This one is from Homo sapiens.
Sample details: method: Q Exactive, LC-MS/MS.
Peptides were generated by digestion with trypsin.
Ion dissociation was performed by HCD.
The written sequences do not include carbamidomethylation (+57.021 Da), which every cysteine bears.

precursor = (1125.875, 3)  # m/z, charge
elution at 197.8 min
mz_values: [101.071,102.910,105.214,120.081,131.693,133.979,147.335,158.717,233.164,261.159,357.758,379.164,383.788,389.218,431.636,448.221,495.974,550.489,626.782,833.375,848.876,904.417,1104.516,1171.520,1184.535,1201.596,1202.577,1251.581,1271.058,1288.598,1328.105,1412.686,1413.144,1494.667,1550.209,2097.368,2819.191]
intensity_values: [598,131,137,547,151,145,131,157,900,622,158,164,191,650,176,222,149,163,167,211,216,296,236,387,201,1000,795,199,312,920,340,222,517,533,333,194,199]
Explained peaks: {"y10": 1201.60, "y11": 1288.60, "a2": 233.16, "b3": 389.22, "b2": 261.16, "imm. Q": 101.07, "imm. F": 120.08, "b24-17^2+": 1328.11, "y22^2+": 1271.06, "y7": 904.42, "y9": 1104.52, "y3": 448.22, "y25^2+": 1412.69, "y6": 833.38, "y10-17": 1184.54}
Top hit: FIQYGILTVAEHDDQEDISPSLAEQQWDK - 90%
Molecular formula: C150H223N37O52 | Share of listed intensity explained: 57% | Bond coverage: 10 of 28 | Taxon: Homo sapiens | Neutral mass: 3374.603 Da